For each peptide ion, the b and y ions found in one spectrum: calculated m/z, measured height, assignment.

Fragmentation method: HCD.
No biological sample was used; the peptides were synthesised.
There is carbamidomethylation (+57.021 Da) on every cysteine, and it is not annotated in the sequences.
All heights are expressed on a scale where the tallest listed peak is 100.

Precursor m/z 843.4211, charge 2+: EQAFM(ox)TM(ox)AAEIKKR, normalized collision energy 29
714.871|100 = y12(2+)
1063.593|68 = y9
815.510|67 = y7
175.119|63 = y1
329.146|63 = b3
679.352|60 = y11(2+)
431.309|53 = y3
544.393|51 = y4
258.108|47 = b2
744.473|47 = y6
303.214|42 = y2
1210.628|37 = y10
962.545|33 = y8
673.436|26 = y5
605.818|25 = y10(2+)
1428.734|24 = y12
778.900|24 = y13(2+)
1357.697|18 = y11
476.214|18 = b4
532.300|8 = y9(2+)
623.249|6 = b5

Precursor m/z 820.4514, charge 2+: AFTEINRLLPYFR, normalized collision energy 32
582.303|100 = y4
1058.599|90 = b9
175.119|86 = y1
596.353|54 = y9(2+)
808.472|46 = y6
695.388|34 = y5
219.113|26 = b2
1465.784|25 = b12
832.431|24 = b7
945.515|19 = b8
320.160|17 = b3
1318.715|16 = b11
449.203|15 = b4
322.187|11 = y2
711.399|11 = y11(2+)
562.287|8 = b5
660.875|8 = y10(2+)
482.790|7 = y7(2+)
578.330|6 = b10(2+)
485.251|5 = y3
784.933|3 = y12(2+)
539.811|2 = y8(2+)
416.719|2 = b7(2+)
1078.616|2 = y8
473.261|2 = b8(2+)

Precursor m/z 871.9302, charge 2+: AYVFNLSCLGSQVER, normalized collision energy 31
1035.489|100 = y9
235.108|64 = b2
1262.616|49 = y11
675.342|43 = y6
1148.573|37 = y10
948.457|36 = y8
1409.684|32 = y12
334.176|26 = b3
175.119|22 = y1
788.426|22 = y7
708.372|10 = b6
304.162|6 = y2
618.321|6 = y5
403.230|4 = y3
1508.753|4 = y13
481.245|4 = b4

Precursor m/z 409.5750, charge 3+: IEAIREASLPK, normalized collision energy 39
244.166|100 = y2
147.113|42 = y1
870.468|30 = b8
243.134|10 = b2
557.317|7 = y10(2+)
492.795|7 = y9(2+)
783.436|3 = b7
357.250|3 = y3
314.171|2 = b3

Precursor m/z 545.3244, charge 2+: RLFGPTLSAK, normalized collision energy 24
943.536|100 = b9
147.113|83 = y1
305.182|59 = y3
872.499|59 = b8
785.467|57 = b7
218.150|55 = y2
672.383|29 = b6
436.753|24 = b8(2+)
933.540|15 = y9
673.388|15 = y7
393.237|10 = b7(2+)
418.266|10 = y4
417.261|8 = b3
820.456|8 = y8
474.282|8 = b4
270.192|7 = b2
616.366|5 = y6
519.314|5 = y5
336.695|4 = b6(2+)

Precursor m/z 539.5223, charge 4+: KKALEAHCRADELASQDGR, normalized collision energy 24
531.944|100 = b14(3+)
562.258|85 = y5
508.265|67 = b13(3+)
676.329|56 = y18(3+)
797.412|41 = b14(2+)
761.893|41 = b13(2+)
347.167|39 = y3
560.954|37 = b15(3+)
475.226|35 = y4
529.243|30 = y14(3+)
633.295|28 = y6
705.351|28 = b12(2+)
129.102|26 = b2(2+)
281.633|25 = y5(2+)
470.570|21 = b12(3+)
427.556|18 = b11(3+)
232.140|18 = y2
633.631|17 = y17(3+)
317.151|13 = y6(2+)
570.361|12 = b5
641.983|11 = b17(3+)
840.928|9 = b15(2+)
389.732|7 = b7(2+)
603.641|7 = b16(3+)
689.312|7 = y12(2+)
238.117|7 = y4(2+)
505.564|5 = y13(3+)
875.422|4 = y8
175.119|4 = y1
757.842|3 = y13(2+)
373.693|3 = y7(2+)
640.830|3 = b11(2+)

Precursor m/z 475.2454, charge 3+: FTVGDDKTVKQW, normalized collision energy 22
588.306|100 = y10(2+)
638.830|44 = y11(2+)
538.772|26 = y9(2+)
249.123|20 = b2
452.748|12 = y7(2+)
205.097|4 = y1
661.367|4 = y5
461.251|3 = y3
610.320|2 = b11(2+)
395.235|2 = y6(2+)
520.240|2 = b5
333.156|2 = y2
1076.537|2 = y9
560.319|2 = y4
331.187|1 = y5(2+)

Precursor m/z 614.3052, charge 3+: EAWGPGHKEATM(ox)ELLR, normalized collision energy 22
727.875|100 = y13(2+)
820.914|67 = y14(2+)
699.364|60 = y12(2+)
444.188|14 = b4
201.087|13 = b2
387.166|10 = b3
677.365|6 = y5
496.733|6 = b9(2+)
777.356|5 = b14(2+)
532.251|4 = b10(2+)
530.330|4 = y4
175.119|3 = y1
553.797|3 = y9(2+)